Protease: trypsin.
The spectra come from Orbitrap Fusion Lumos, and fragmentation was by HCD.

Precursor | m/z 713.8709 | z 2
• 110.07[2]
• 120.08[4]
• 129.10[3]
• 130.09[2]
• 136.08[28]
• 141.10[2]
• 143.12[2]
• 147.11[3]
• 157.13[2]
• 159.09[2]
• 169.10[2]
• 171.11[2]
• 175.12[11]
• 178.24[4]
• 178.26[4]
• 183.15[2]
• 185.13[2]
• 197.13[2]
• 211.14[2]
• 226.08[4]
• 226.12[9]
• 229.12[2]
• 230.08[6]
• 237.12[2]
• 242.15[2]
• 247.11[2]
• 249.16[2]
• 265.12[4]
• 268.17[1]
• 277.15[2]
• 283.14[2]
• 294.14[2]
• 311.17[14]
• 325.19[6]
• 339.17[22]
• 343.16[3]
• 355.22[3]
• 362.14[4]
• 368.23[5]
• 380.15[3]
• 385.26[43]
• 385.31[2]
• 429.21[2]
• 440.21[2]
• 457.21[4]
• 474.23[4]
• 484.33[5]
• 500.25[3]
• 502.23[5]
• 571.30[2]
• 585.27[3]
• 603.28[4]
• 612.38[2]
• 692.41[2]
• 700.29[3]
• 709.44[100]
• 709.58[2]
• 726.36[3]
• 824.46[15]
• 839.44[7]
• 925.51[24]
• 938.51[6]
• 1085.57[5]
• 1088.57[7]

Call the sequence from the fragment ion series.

The 2+ precursor ion, m/z 713.8709, has neutral mass 1425.727 Da.

y ions in order from the C-terminus, measured from water plus a proton (19.018):
y1 175.12: +156.10 = R
y3 385.26: +210.14 = a gap that may be L/I + P (this step gives no order)
y4 484.33: +99.07 = V
y5 612.38: +128.05 = Q
y6 709.44: +97.06 = P
y7 824.46: +115.02 = D
y8 925.51: +101.05 = T
y9 1088.57: +163.06 = Y
Final y -> MH+: 338.16 = an unassigned stretch

Reading from the N-terminal end, the b series starts at a proton (1.007):
b(n) 226.08: +225.07 = an unassigned stretch
b(n) 339.17: +113.09 = L/I
b(n) 502.23: +163.06 = Y
b(n) 603.28: +101.05 = T

Putting the steps together: {225.07}LYTDPQV{210.14}R. This is not a full sequence. L = Leu or Ile.

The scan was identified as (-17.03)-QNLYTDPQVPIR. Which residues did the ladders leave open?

- (-17.03)-QN: calculated 225.075, observed 225.07
- PI: calculated 210.137, observed 210.14
Calculated mass 1425.725 Da; observed 1425.727 Da.

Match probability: 0.99
Annotation:
* 136.08 = imm Y
* 175.12 = y1
* 183.15 = int PI-CO
* 197.13 = int VP
* 211.14 = int PI
* 226.08 = b2
* 226.12 = int PQ
* 237.12 = int YT-CO
* 247.11 = int YT-H2O
* 249.16 = int LY-CO
* 265.12 = int YT
* 277.15 = int LY
* 311.17 = a3
* 325.19 = int PQV
* 339.17 = b3
* 355.22 = y6^2+
* 362.14 = int YTD-H2O
* 368.23 = y3-NH3
* 380.15 = int YTD
* 385.26 = y3
* 440.21 = int DPQV
* 474.23 = a4
* 484.33 = y4
* 502.23 = b4
* 585.27 = b5-H2O
* 603.28 = b5
* 612.38 = y5
* 692.41 = y6-NH3
* 700.29 = b6-H2O
* 709.44 = y6
* 824.46 = y7
* 925.51 = y8
* 1088.57 = y9
Likely co-fragmented peptide: DNIFVLVDEAHR (2+, m/z 714.37): b2 230.08, b3 343.16, y6 726.36, y7 839.44, y8 938.51